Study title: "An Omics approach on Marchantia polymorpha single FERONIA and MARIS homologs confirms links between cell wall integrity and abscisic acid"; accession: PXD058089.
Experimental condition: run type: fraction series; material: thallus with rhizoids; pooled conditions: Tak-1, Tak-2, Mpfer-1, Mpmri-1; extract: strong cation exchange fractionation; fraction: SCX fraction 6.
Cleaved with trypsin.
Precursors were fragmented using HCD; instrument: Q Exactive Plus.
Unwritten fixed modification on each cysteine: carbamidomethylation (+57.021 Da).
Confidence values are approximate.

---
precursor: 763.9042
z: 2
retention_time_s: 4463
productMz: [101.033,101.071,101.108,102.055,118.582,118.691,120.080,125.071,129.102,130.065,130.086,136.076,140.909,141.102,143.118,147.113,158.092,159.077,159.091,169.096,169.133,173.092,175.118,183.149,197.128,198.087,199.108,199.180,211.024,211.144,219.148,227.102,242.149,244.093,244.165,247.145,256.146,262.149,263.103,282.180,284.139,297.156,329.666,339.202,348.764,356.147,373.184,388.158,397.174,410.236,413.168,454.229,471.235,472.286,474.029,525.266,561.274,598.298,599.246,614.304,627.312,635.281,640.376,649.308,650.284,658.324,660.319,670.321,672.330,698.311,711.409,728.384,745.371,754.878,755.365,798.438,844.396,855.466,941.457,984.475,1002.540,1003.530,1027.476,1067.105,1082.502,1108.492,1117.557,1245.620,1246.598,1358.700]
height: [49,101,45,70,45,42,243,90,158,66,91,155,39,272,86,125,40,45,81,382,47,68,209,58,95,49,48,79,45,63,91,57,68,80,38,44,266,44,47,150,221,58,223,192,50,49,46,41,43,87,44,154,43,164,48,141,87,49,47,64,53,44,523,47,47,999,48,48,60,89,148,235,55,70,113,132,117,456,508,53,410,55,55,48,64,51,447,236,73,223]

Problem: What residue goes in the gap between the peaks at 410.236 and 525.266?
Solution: The peaks are 115.030 apart, matching aspartate (D) with residue mass 115.027.

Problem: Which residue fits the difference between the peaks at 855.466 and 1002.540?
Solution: Delta = 147.074; match: phenylalanine (F) (residue mass 147.068).

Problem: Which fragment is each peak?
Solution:
m/z 175.118: y1
m/z 262.149: y2
m/z 472.286: y4
m/z 640.376: y6
m/z 711.409: y7
m/z 798.438: y8
m/z 855.466: y9
m/z 1002.540: y10
m/z 1117.557: y11
m/z 1245.620: y12
m/z 1358.700: y13
m/z 728.384: y14(2+)
m/z 169.096: b2
m/z 282.180: b3
m/z 410.236: b4
m/z 525.266: b5
m/z 672.330: b6
m/z 984.475: b10
m/z 158.092: y1-17
m/z 614.304: y12-18(2+)
m/z 141.102: a2
m/z 159.077: SA internal
m/z 183.149: PL-28 internal
m/z 211.144: PL internal
m/z 242.149: LQ internal
m/z 244.093: QD internal
m/z 263.103: DF internal
m/z 339.202: PLQ internal
m/z 454.229: PLQD internal
m/z 101.071: Imm-Q
m/z 120.080: Imm-F

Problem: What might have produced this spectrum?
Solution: APLQDFGSAPAPLSR
Conf.: almost certain, 99%

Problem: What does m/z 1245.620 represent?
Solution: Ion y12 is the peak at m/z 1245.620: the last 12 residues (QDFGSAPAPLSR), charge 1+.

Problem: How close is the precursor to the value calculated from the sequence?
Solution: The theoretical m/z is 763.9017, which gives an error of +3.2 ppm.

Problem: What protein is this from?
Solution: Sister chromatid cohesion protein (AXG93_3036s1100, A0A176W8L2), residues 842 to 856.